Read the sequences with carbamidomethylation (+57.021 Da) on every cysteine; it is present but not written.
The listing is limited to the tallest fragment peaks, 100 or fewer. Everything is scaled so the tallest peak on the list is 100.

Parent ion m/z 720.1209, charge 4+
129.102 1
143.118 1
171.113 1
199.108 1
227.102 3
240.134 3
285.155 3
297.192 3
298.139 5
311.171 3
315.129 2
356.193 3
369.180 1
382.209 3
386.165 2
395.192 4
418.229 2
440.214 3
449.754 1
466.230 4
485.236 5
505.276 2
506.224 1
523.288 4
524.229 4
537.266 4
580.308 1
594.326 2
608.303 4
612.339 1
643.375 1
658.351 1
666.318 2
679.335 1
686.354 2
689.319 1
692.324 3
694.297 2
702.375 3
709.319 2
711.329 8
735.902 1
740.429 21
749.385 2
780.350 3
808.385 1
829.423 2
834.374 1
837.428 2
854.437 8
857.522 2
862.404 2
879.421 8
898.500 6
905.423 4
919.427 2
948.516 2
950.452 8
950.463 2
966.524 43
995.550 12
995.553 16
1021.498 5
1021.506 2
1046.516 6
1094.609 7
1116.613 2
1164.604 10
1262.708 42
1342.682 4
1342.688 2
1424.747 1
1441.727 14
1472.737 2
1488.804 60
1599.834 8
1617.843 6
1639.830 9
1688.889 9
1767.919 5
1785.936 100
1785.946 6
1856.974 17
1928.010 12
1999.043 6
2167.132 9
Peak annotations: y4 at 418.229; y6 at 643.375; y7 at 740.429; y9 at 966.524; y10 at 1094.609; y12 at 1262.708; y14 at 1488.804; y15 at 1617.843; y16 at 1688.889; y17 at 1785.936; y18 at 1856.974; y19 at 1928.010; y20 at 1999.043; y22 at 2167.132; b2 at 171.113; b3 at 285.155; b4 at 356.193; b5 at 485.236; b7 at 711.329; b8 at 808.385; b9 at 879.421; b10 at 950.463; b11 at 1021.498; y1-H2O at 129.102; y9-H2O at 948.516; y14-H2O 2+ at 735.902; y15-H2O at 1599.834; y17-H2O at 1767.919; b7-NH3 at 694.297; a2 at 143.118; internal-EP-CO at 199.108; internal-EP at 227.102; internal-PAA at 240.134; internal-PAK at 297.192; internal-AEP at 298.139; internal-PAAA at 311.171; internal-NAE at 315.129; internal-PAAAA at 382.209; internal-PEPA at 395.192; internal-PEPAA at 466.230; internal-PEPAK at 523.288; internal-PEPAAA at 537.266; internal-PPKAAE at 594.326
Proposed sequence: AVNAEPEPAAAAPAEPEPAKPEPPKAAEK, 99%
PTMs: none; Elemental formula: C127H201N33O43; Calculated mass: 2876.4556 Da; Error: -0.4 ppm; Explained intensity: 72%; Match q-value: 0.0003; Species: Chlamydomonas reinhardtii; Measured neutral mass: 2876.454 Da

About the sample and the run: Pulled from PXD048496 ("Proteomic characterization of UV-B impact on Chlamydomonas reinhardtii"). Sample organism: Chlamydomonas reinhardtii. Sample details: material: cells, membrane-enriched pellet; treatment: control (UV-B blocked); time: 16 h; medium: High Salt Medium. Cleaved with trypsin. The mass spectrometer was Q Exactive HF.